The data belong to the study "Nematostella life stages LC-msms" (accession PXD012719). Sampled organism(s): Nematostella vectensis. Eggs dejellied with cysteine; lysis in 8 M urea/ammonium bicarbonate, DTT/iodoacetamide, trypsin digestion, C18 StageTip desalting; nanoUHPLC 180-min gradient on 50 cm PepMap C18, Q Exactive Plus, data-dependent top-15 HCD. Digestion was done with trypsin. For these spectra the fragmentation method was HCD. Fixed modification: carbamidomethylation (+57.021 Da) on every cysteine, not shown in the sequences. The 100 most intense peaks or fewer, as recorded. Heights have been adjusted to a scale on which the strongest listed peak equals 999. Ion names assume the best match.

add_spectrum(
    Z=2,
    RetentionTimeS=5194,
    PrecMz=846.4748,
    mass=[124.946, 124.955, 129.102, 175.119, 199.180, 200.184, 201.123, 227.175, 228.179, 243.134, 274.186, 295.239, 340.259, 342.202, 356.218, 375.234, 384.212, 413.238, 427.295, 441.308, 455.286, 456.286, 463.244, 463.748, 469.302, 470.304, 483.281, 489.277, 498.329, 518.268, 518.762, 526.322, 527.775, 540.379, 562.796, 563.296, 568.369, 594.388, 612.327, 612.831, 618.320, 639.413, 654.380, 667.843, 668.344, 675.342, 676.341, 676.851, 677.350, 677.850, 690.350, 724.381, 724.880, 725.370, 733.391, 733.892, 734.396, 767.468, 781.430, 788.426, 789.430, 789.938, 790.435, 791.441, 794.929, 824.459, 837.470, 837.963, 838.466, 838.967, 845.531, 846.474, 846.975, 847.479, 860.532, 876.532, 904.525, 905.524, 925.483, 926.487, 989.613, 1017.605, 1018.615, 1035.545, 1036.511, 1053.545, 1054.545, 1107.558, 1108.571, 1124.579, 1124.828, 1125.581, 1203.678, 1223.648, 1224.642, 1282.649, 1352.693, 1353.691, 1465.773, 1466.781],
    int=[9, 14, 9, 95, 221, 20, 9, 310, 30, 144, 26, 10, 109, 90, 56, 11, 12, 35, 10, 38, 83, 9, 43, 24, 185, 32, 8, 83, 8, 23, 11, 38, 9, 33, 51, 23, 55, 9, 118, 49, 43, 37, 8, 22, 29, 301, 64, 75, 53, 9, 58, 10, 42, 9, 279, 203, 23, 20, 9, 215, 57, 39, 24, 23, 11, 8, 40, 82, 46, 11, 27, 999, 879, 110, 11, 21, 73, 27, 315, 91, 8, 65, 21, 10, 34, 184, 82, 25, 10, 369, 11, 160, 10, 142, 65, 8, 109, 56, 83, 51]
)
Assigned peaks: 846.474 -> p^2+, 846.975 -> p^2+ isotope, 925.483 -> y_8, 675.342 -> y_6, 788.426 -> y_7, 847.479 -> p^2+ 2nd isotope, 175.119 -> y_1, 926.487 -> y_8 isotope, 837.963 -> p-NH3^2+, 904.525 -> b_8, 1017.605 -> b_9, 676.341 -> y_6 isotope, 789.430 -> y_7 isotope, 677.350 -> y_6 2nd isotope, 838.466 -> p-NH3^2+ isotope, 618.320 -> y_5, 463.244 -> y_8^2+, 837.470 -> p-H2O^2+, 905.524 -> b_8 isotope, 790.435 -> y_7 2nd isotope, 463.748 -> y_8^2+ isotope, 791.441 -> y_7 3rd isotope, 876.532 -> a_8, 1018.615 -> b_9 isotope, 767.468 -> b_7, 375.234 -> b_7-H2O^2+, 838.967 -> p-NH3^2+ 2nd isotope, 654.380 -> b_6, 989.613 -> a_9
Top candidate: KPESIVLHIGTNDLR (90%)
Matched intensity: 47% | Bonds covered: 6 of 14 | Source protein: Endonuclease/exonuclease/phosphatase domain-containing protein (NEMVEDRAFT_v1g224008, A7T913) | Precursor neutral mass: 1690.935 Da